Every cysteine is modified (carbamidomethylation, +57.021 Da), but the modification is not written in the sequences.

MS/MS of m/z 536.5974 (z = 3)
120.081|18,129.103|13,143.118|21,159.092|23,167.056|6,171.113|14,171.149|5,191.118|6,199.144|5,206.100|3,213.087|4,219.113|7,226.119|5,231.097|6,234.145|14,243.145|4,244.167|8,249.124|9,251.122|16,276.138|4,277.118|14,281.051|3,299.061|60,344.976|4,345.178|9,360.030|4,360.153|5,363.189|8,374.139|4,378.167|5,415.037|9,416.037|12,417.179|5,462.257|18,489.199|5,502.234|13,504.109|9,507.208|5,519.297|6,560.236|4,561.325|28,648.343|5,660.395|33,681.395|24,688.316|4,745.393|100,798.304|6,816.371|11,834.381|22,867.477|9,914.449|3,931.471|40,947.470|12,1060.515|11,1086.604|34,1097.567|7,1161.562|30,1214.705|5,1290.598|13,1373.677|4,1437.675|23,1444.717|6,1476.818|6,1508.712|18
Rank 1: VAFETEWPEM[+15.9949]KPK, 99%
PTMs: oxidation on M10; Theoretical neutral mass: 1606.7701 Da; Precursor mass error: +0.1 ppm; Explained intensity: 51%; Bond coverage: 10 of 12; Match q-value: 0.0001; From protein: glutathione transferase (LOC113497263, A0A7E5VWQ0); Location: 34-46; Protein's organism: Trichoplusia ni
Fragment annotation:
244.167 y2+
519.297 y4+
648.343 y5+
745.393 y6+
931.471 y7+
1060.515 y8+
1161.562 y9+
1290.598 y10+
1437.675 y11+
1508.712 y12+
171.113 b2+
129.103 y1-H2O+
681.395 y6-CH4SO+
867.477 y7-CH4SO+
914.449 y7-NH3+
1097.567 y9-CH4SO+
1373.677 y11-CH4SO+
1444.717 y12-CH4SO+
143.118 a2+
360.153 internal FET-H2O
374.139 internal PEM[+15.9949]
378.167 internal FET
417.179 internal TEW
502.234 internal PEM[+15.9949]K
507.208 internal FETE
120.081 imm F
159.092 imm W

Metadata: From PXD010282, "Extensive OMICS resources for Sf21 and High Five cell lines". Organisms in this study: Spodoptera frugiperda and Trichoplusia ni. Sample conditions: strain: High Five; material: cells; extract: tryptic peptides, high pH reversed-phase prefractionated; method: MaxQuant Andromeda peak list, HCD FTMS. The proteins were cleaved with trypsin. The peak lists were processed by MaxQuant, which moves fragments of known charge to their 1+ m/z.